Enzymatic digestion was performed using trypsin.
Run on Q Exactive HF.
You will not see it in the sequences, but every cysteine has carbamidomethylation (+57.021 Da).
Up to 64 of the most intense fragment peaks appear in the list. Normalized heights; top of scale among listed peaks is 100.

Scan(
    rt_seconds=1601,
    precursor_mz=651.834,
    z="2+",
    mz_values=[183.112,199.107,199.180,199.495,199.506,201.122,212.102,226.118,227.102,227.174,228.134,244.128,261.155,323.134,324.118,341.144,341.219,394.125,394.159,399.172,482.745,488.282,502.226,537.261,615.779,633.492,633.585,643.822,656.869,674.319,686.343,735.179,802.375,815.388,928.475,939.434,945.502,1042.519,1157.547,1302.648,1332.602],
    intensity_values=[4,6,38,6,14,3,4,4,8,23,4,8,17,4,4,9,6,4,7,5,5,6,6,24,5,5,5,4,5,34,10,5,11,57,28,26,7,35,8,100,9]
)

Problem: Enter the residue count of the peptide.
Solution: It has 11 residues.

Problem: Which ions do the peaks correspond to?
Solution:
- 244.128: y2-NH3
- 261.155: y2
- 488.282: y4
- 502.226: b4
- 686.343: b6
- 815.388: b7
- 928.475: b8
- 1042.519: b9

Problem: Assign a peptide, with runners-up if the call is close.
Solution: RESEIAELNNK
ID confidence: 0.99
Further peaks fit a co-eluting peptide: IINPESNTSSTETYQHQHSSTSR [z=4] - b2 227.174, b3 341.219, y5 537.261, y6 674.319, y7 802.375, y8 939.434